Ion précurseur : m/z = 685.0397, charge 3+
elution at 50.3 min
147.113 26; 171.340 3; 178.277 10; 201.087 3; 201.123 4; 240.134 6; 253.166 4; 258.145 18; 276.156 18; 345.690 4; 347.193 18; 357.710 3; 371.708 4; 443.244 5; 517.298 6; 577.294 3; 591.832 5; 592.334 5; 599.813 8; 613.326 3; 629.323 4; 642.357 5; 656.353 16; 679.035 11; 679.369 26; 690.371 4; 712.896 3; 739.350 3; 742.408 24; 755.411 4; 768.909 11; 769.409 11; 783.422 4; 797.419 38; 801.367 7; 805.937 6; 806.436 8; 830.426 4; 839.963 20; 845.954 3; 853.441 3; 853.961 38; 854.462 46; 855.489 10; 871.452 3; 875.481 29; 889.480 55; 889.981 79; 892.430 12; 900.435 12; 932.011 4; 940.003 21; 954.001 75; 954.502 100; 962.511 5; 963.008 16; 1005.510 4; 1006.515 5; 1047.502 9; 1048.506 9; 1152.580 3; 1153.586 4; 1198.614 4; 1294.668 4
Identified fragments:
147.113 → y1
201.087 → internal-AE
258.145 → y2-H2O
276.156 → y2
347.193 → y3
371.708 → b5^2
443.244 → b3
517.298 → y5
591.832 → b10^2
592.334 → b10^2+i
599.813 → y12^2
629.323 → b4
656.353 → b11^2
679.035 → precursor-H2O^3
679.369 → precursor-NH3^3
712.896 → y14^2
742.408 → b5
768.909 → b13^2
769.409 → b13^2+i
797.419 → b14^2
805.937 → y15^2
806.436 → y15^2+i
853.441 → y8-H2O
853.961 → b15^2
854.462 → b15^2+i
855.489 → b6
871.452 → y8
875.481 → y16-NH3^2
889.480 → b16^2
889.981 → b16^2+i
932.011 → y17-NH3^2
954.001 → b17^2
954.502 → b17^2+i
1198.614 → y12
1294.668 → b11-NH3
Likeliest peptide: [+42.0106]-MLRWLIGGGREPQGLAEK - very strong
PTMs: acetylation on the N-terminus
Theoretical neutral mass: 2052.0939 Da
Precursor mass error: +1.7 ppm
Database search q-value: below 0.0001
Precursor neutral mass: 2052.097 Da
Order taken from the database: M1-R3, G7-R10, P12-Q13

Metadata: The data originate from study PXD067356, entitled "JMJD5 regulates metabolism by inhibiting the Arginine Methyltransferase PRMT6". Species in the dataset: Homo sapiens and Mus musculus. The study asks how the dioxygenase JMJD5 acts on its targets and identifies arginine hydroxylation of ISY1, which then inhibits PRMT6. These runs analyse ISY1 in the presence of wild-type or catalytically dead JMJD5, in triplicate, presumably to detect the JMJD5-dependent hydroxylation. Sample details: genotype: JMJD5 catalytically dead mutant. The peptides result from digestion with trypsin. Instrument: Orbitrap Fusion Lumos, HCD.